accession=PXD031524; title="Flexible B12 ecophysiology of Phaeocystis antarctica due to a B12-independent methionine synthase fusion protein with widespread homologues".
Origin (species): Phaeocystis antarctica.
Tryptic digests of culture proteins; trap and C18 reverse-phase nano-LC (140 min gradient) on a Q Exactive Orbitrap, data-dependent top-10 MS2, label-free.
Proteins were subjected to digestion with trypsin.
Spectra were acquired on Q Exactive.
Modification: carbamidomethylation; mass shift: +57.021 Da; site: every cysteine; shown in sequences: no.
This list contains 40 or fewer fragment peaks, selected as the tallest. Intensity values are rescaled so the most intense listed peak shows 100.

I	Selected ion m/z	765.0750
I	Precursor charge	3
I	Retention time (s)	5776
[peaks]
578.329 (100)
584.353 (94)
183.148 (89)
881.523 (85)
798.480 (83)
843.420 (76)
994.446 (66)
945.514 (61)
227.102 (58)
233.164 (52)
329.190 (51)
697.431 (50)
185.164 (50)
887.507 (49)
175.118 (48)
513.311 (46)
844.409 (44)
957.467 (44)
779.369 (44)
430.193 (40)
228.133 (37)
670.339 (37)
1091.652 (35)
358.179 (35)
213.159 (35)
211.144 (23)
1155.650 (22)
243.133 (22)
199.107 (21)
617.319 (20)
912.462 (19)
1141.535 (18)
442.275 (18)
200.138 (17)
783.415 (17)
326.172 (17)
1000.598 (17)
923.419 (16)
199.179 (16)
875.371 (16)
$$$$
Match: LVEQAELEPEPIM[Oxidation]TLAALGPR (99%)
PTMs: oxidation on M13
Chemical formula: C101H169N25O33S
Monoisotopic mass: 2292.2035 Da
Precursor error: -0.2 ppm
Share of listed intensity explained: 60%
Bond coverage: 13 of 20
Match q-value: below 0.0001
Source protein: Membrane insertase YidC/Oxa/ALB C-terminal domain-containing protein (PANT1444_LOCUS7229, A0A7S0HJY6)
Protein positions: 348-368
Observed mass: 2292.203 Da
Peaks accounted for:
- 175.118: y1
- 329.190: y3
- 442.275: y4
- 513.311: y5
- 584.353: y6
- 697.431: y7
- 798.480: y8
- 945.514: y9
- 1155.650: y11
- 578.329: y11^2
- 213.159: b2
- 670.339: b6
- 783.415: b7
- 912.462: b8
- 1091.652: y11-CH4SO
- 185.164: a2
- 183.148: internal PI-CO
- 199.107: internal EP-CO
- 211.144: internal PI
- 227.102: internal EP
- 243.133: internal EL
- 358.179: internal PIM[Oxidation]